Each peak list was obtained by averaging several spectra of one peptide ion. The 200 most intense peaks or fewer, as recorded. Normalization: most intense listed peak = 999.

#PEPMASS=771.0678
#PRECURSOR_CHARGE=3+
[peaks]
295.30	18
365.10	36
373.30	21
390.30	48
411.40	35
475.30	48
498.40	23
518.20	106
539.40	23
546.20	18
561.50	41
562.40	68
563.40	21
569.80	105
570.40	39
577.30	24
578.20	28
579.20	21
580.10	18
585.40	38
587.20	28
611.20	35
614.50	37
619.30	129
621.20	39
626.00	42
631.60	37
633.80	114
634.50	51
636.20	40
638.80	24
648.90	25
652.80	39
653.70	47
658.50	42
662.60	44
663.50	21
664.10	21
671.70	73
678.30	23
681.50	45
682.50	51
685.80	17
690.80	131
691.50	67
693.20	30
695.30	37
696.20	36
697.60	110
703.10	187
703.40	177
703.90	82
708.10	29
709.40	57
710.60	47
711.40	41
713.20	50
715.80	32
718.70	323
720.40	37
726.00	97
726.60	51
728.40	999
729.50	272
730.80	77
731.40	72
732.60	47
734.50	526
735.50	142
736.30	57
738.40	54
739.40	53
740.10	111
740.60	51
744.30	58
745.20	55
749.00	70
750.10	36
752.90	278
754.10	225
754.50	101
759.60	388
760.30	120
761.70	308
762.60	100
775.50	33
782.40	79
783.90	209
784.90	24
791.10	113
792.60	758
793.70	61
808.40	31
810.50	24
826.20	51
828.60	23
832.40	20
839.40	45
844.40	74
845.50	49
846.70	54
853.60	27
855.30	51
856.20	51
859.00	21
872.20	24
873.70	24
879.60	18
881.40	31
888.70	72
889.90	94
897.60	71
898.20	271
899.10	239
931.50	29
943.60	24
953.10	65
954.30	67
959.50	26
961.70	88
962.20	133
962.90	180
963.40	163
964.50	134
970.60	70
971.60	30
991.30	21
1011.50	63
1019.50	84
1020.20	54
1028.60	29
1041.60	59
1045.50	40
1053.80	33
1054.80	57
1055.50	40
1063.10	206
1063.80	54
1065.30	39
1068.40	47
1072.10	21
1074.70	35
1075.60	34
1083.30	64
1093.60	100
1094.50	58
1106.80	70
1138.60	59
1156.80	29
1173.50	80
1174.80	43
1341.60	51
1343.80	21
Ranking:
1. VSSLESQLSNKPANQPLGANEK (99%)
Modifications: none
Molecular formula: C97H163N29O36
Calculated mass: 2310.1816 Da
Backbone bonds with an ion: 12 of 21
Species: Schizosaccharomyces pombe
Order not shown by the fragments: V1-S2, E5-Q7, A13-Q15, P16-L17, G18-A19, N20-K22
Ion assignments:
- y5, 518.20
- y7, 728.40
- y10, 1041.60
- y11, 1138.60
- y11^2, 569.80
- y12^2, 633.80
- y13^2, 690.80
- y14^2, 734.50
- y15^2, 791.10
- y18^2, 962.90
- y19^2, 1019.50
- y20^2, 1063.10
- b7, 731.40
- b8, 844.40
- b9, 931.50
- b10, 1045.50
- b11, 1173.50
- b15^2, 792.60
- b19^2, 961.70
- y7 13C, 729.50
- b8 13C, 845.50

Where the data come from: The sample was taken from Schizosaccharomyces pombe. The experiment used CID for fragmentation. MS2 resolution: low (0.5 m/z tolerance).